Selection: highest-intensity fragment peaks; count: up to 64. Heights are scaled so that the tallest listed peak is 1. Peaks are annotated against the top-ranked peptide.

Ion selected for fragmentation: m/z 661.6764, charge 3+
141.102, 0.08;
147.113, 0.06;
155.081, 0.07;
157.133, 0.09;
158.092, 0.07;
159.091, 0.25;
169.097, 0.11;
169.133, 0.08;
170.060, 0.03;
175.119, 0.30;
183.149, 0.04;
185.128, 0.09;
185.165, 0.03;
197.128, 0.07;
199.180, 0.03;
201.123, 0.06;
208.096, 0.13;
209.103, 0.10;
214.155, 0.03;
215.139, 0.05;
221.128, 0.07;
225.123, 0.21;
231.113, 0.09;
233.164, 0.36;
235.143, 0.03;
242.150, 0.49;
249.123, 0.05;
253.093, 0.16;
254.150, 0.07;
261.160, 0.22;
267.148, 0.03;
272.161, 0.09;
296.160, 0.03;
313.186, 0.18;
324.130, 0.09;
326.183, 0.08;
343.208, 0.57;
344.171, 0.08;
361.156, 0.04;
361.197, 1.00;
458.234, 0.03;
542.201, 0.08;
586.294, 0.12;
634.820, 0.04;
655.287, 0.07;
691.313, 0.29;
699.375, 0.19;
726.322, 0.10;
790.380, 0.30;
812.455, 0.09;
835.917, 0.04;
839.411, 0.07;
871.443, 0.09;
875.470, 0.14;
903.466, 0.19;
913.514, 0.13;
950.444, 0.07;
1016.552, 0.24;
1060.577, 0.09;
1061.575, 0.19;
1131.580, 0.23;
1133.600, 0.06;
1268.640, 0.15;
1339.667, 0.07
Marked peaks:
175.119,y1
361.197,y2
691.313,y5
790.380,y6
903.466,y7
1016.552,y8
1131.580,y9
1268.640,y10
634.820,y10 2+
1339.667,y11
835.917,y14 2+
871.443,y15 2+
242.150,b2
313.186,b3
158.092,y1-NH3
344.171,y2-NH3
225.123,b2-NH3
296.160,b3-NH3
950.444,b9-NH3
214.155,a2
157.133,internal-AL-CO
185.128,internal-AL
201.123,internal-LS
209.103,internal-AH
253.093,internal-HD
254.150,internal-ALS-H2O
272.161,internal-ALS
324.130,internal-AHD
159.091,imm W
Ranked matches:
- LQALSMAHDLLVSQDWR	99%
Modifications: none | Share of listed intensity explained: 58% | Cleavages seen: 11 of 16 | Order taken from the database: L1-Q2, L4-M6, S13-D15

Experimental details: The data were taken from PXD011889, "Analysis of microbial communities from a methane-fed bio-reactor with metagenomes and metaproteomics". Sample conditions: organism: bioreactor microbial community (Methylocystis, Pseudoxanthomonas, Meiothermus); treatment: methane with selenate as electron acceptor. The protease used was trypsin. The mass spectrometer used was Q Exactive Plus, with HCD as the fragmentation method.